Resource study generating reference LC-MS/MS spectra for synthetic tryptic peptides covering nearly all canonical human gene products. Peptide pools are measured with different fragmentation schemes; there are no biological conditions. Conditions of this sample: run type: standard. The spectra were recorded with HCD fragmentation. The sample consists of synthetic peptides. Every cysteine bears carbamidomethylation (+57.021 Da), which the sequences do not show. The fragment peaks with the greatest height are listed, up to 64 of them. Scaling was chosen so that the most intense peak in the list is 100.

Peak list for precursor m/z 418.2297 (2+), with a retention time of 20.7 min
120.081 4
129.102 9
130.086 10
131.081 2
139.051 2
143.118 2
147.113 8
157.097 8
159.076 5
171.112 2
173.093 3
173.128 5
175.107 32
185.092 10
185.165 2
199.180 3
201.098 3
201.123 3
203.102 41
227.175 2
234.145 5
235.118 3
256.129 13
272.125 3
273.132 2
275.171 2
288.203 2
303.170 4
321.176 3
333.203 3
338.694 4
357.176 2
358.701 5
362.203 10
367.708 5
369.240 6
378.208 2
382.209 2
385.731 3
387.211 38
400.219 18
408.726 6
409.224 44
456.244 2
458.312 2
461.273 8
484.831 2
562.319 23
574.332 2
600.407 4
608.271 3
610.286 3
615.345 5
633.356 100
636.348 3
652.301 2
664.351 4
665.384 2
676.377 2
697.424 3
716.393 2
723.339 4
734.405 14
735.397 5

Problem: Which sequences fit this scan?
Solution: TTATVSQK
Conf.: confident
Close rivals: none found

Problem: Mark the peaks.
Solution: y1 (147.113), y2 (275.171), y3 (362.203), y4 (461.273), y5 (562.319), y6 (633.356), y7 (734.405), y7++ (367.708), b2 (203.102), y1-H2O (129.102), y1-NH3 (130.086), y6-H2O (615.345), y7-H2O (716.393), y7-H2O++ (358.701), b2-H2O (185.092), b3-H2O (256.129), b4-H2O (357.176), b5-H2O (456.244), a2 (175.107), prec-H2O++ (409.224), internal TA (173.093), internal TV-CO (173.128), internal TV (201.123)

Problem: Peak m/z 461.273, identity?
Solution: The ion y4 gives the peak at m/z 461.273; it corresponds to the last 4 residues (VSQK), charge 1+.